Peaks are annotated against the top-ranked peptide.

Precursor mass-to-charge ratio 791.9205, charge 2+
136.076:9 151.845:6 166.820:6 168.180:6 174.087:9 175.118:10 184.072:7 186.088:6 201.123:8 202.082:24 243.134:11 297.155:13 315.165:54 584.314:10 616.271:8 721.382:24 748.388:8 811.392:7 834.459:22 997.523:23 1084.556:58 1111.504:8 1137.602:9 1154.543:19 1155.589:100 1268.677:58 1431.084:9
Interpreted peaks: 136.076 (imm. Y); 174.087 (a2); 175.118 (y1); 184.072 (b2-H2O); 201.123 (int. SL); 202.082 (b2); 297.155 (b3-H2O); 315.165 (b3); 584.314 (y4); 721.382 (y5); 834.459 (y6); 997.523 (y7); 1084.556 (y8); 1155.589 (y9); 1268.677 (y10)
Peptide call: NSLLASYIHYVFR
ID confidence: 99%
Next best: n/a
Molecular formula: C75H111N19O19
Calculated monoisotopic mass: 1581.8304 Da
Explained intensity: 81%
Backbone bonds with an ion: 9 of 12
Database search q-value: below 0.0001
From protein: Dedicator of cytokinesis protein 7 (DOCK7, Q96N67)
Location: 842-854
Organism: Homo sapiens
Order not fixed by the main ion series: N1-S2, Y10-F12

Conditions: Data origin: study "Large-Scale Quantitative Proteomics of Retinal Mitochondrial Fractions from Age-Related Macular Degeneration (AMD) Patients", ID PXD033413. Organism: Homo sapiens. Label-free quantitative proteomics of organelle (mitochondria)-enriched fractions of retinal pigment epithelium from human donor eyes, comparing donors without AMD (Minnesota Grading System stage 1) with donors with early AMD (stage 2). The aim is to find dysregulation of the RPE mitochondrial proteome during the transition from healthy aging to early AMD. Conditions of this sample: material: retinal pigment epithelium, organelle-enriched fraction; clinical group: no AMD (Minnesota Grading System stage 1). The peptides come from proteins digested with trypsin. MS used: Orbitrap Fusion Lumos.